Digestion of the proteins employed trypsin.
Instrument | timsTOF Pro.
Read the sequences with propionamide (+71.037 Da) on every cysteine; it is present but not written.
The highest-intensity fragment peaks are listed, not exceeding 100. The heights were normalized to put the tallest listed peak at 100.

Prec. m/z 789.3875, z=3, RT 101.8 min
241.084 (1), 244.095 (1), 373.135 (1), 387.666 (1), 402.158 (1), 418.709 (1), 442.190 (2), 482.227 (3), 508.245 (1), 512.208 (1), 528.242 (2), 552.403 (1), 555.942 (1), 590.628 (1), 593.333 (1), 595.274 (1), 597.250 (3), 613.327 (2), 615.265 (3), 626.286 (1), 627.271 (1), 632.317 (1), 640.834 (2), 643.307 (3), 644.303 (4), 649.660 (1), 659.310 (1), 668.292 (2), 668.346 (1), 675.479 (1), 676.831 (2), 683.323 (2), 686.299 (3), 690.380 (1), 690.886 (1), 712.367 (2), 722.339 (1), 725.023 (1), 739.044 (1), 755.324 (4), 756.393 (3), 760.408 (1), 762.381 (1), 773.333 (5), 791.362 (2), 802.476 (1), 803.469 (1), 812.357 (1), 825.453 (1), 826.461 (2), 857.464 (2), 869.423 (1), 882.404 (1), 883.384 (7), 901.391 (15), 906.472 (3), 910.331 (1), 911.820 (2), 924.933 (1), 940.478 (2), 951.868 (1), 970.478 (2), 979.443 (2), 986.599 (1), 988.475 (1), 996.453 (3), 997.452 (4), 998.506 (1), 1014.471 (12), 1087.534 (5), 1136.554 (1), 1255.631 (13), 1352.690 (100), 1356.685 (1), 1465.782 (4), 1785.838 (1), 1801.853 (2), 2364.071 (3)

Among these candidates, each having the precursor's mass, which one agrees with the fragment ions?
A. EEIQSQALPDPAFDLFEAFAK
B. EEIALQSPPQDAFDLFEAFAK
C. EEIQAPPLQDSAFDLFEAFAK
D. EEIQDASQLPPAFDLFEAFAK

D, namely EEIQDASQLPPAFDLFEAFAK.

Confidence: 99%
Ions assigned:
| m/z | ion |
|---|---|
| 712.367 | y6 |
| 825.453 | y7 |
| 940.478 | y8 |
| 1087.534 | y9 |
| 1255.631 | y11 |
| 1352.690 | y12 |
| 1465.782 | y13 |
| 615.265 | b5 |
| 686.299 | b6 |
| 773.333 | b7 |
| 901.391 | b8 |
| 1014.471 | b9 |
| 1801.853 | b16 |
| 668.346 | y12-NH3++ |
| 241.084 | b2-H2O |
| 482.227 | b4-H2O |
| 597.250 | b5-H2O |
| 668.292 | b6-H2O |
| 755.324 | b7-H2O |
| 883.384 | b8-H2O |
| 996.453 | b9-H2O |
| 997.452 | b9-NH3 |
| 244.095 | int QD |
| 528.242 | int PPAFD |